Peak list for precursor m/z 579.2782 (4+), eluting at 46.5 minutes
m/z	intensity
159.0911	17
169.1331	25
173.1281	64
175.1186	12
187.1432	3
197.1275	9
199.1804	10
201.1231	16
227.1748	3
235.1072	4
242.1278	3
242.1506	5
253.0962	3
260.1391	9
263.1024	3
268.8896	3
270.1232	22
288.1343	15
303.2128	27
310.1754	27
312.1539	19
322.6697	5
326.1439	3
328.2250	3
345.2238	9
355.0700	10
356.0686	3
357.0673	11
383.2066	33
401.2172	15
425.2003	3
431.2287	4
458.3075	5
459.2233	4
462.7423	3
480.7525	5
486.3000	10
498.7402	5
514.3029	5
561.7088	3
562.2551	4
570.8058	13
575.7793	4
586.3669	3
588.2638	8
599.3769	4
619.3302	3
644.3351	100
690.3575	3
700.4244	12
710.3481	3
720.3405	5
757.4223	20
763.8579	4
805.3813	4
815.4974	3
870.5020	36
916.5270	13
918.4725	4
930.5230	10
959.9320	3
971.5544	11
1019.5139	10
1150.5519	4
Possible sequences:
* SLPVDFESSTTMTIDKHDYK [firm]
Calculated mass: 2313.0835 Da
Precursor error: +0.1 ppm
Bond coverage: 11 of 19
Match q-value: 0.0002
Protein: DNA-directed RNA polymerase I subunit RPA34 (RPA34, P47006)
Protein positions: 69-88
Organism: Saccharomyces cerevisiae
Annotated peaks:
173.1281,a2
201.1231,b2
310.1754,y2
312.1539,PVD internal
425.2003,y3
459.2233,PVDF internal
562.2551,y4
575.7793,y9^2
588.2638,PVDFE internal
690.3575,y5
720.3405,y12^2
763.8579,y13^2
805.3813,y6
918.4725,y7
1019.5139,y8
1150.5519,y9

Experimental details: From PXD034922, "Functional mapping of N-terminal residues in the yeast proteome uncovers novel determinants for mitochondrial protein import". The biological source of the sample is Saccharomyces cerevisiae. The sample: strain: BY4741; material: cells; genotype: MAK3-protein A tagged; treatment: bait Mak3p (NatC); extract: IgG affinity purification of translating ribosomes (sel-TRAP). The protein sample was treated with trypsin for digestion. Instrument: Q Exactive; fragmentation: HCD.